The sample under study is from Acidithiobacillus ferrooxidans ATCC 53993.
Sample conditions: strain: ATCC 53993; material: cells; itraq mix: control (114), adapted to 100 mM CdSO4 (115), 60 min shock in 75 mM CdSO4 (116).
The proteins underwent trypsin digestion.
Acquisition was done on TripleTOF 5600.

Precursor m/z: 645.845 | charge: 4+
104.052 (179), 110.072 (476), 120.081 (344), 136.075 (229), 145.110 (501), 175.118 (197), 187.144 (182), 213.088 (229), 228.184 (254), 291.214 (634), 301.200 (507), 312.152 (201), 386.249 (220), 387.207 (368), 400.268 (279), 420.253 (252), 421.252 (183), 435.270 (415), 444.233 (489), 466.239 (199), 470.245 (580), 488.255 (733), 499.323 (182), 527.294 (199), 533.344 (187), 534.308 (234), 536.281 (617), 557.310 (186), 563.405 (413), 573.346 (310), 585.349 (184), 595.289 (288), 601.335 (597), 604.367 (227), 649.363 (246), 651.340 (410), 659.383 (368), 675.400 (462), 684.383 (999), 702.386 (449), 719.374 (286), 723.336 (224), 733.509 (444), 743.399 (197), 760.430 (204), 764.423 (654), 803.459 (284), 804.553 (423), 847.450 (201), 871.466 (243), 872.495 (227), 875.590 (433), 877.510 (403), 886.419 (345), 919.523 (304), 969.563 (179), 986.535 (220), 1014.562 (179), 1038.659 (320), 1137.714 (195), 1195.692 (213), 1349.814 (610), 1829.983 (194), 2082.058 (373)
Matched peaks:
| m/z | ion |
|---|---|
| 104.052 | immonium M |
| 110.072 | immonium H |
| 120.081 | immonium F |
| 145.110 | cleaved tag |
| 175.118 | y1 |
| 435.270 | y3 |
| 651.340 | y5 |
| 719.374 | b10^2 |
| 764.423 | y6 |
| 877.510 | y7 |
| 1014.562 | y8 |
| 2082.058 | b16-64 |
Candidate sequences: {"[iTRAQ4plex]-M[Oxidation]VTVAEK[iTRAQ4plex]MDQEHILTDFLR": "medium", "[iTRAQ4plex]-MVTVAEK[iTRAQ4plex]M[Oxidation]DQEHILTDFLR": "very low"}
The doubt is over which residue is modified.
Protein: DUF1641 domain-containing protein (DN052_09355, A0A2W1K283)
Residues: 138-156
Organism: Acidithiobacillus ferrooxidans